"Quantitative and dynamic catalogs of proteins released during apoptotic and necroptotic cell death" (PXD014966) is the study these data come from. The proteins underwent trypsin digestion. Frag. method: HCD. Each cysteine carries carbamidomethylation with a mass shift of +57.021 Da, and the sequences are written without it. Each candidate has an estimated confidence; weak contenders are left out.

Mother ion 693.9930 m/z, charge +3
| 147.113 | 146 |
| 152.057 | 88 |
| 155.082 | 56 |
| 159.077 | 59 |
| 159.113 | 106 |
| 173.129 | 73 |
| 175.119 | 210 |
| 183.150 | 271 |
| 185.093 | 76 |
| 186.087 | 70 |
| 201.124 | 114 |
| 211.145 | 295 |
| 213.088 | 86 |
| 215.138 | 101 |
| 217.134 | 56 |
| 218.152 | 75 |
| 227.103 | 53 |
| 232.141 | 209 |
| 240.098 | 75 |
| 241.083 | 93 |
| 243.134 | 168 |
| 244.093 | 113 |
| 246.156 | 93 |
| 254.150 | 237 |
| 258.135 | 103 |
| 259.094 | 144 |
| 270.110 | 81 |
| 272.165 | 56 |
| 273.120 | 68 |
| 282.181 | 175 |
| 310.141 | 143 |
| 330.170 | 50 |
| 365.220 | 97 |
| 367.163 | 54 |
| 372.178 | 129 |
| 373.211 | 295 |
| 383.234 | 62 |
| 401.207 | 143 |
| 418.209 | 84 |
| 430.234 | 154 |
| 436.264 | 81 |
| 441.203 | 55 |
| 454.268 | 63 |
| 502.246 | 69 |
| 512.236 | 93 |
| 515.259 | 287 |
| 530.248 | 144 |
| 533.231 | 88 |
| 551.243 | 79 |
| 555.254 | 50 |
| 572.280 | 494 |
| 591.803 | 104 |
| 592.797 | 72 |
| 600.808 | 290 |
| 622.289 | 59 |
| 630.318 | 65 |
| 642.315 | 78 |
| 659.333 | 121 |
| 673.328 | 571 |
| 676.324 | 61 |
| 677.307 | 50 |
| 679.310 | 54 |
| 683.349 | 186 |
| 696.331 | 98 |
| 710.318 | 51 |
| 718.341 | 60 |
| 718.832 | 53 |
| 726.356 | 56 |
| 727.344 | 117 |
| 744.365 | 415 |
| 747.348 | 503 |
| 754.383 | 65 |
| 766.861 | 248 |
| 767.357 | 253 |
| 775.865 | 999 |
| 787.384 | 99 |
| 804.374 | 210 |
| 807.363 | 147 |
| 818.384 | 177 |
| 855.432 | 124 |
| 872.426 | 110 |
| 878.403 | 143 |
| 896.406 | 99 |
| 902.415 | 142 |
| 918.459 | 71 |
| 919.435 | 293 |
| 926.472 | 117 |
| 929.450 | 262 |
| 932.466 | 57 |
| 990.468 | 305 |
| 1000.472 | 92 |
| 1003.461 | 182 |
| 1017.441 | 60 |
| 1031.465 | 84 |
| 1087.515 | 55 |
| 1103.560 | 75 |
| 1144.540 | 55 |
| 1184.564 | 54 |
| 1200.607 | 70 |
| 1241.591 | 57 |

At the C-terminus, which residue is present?
Residue: arginine (R).

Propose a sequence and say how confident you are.
ASLEEPPDGPSAGQATGPGEGR
Est. probability: 99%

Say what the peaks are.
  155.08 int(GP)
  159.08 b2
  173.13 int(SL-CO)
  175.12 y1
  185.09 int(PS)
  186.09 int(GQ)
  201.12 int(SL)
  213.09 int(PD)
  215.14 int(LE-CO)
  227.10 int(EP)
  232.14 y2
  241.08 int(EE-H2O)
  243.13 int(LE)
  244.09 int(GEG)
  254.15 b3-H2O
  258.14 y5 2+
  259.09 int(EE)
  270.11 int(PDG)
  272.17 b3
  310.14 int(PPD)
  367.16 int(PPDG)
  372.18 int(LEE)
  373.21 a4
  401.21 b4
  418.21 y4
  512.24 b5-H2O
  515.26 y5
  530.25 b5
  555.25 y6-NH3
  572.28 y6
  592.80 y13 2+
  673.33 y7
  718.34 y16-H2O 2+
  718.83 y16-NH3 2+
  726.36 y8-H2O
  727.34 y16 2+
  744.37 y8
  766.86 y17-H2O 2+
  767.36 y17-NH3 2+
  775.87 y17 2+
  872.43 y9
  878.40 b9-H2O
  896.41 b9
  929.45 y10
  1000.47 y11
  1087.52 y12
  1184.56 y13
  1241.59 y14